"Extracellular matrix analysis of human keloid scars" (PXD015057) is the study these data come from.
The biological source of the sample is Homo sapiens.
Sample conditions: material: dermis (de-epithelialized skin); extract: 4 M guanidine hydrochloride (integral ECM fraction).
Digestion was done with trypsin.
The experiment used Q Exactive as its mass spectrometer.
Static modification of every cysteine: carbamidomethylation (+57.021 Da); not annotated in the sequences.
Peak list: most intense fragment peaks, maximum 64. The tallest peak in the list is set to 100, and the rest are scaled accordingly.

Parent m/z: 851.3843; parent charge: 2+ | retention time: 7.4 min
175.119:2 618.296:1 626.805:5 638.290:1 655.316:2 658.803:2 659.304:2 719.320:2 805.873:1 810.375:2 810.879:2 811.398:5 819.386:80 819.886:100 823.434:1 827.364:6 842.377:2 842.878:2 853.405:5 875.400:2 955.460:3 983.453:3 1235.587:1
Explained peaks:
819.886,p-CH4SO 2+ isotope
819.386,p-CH4SO 2+
827.364,b9
626.805,y13-CH4SO 2+
955.460,a11
983.453,b11
875.400,y9
842.878,p-NH3 2+
655.316,y7-CH4SO
659.304,y13 2+ isotope
175.119,y1
658.803,y13 2+
842.377,p-H2O 2+
719.320,y7
What it could be:
1. GAAGEP(+15.99)GRDGVP(+15.99)GGP(+15.99)GM(+15.99)R, probability 35%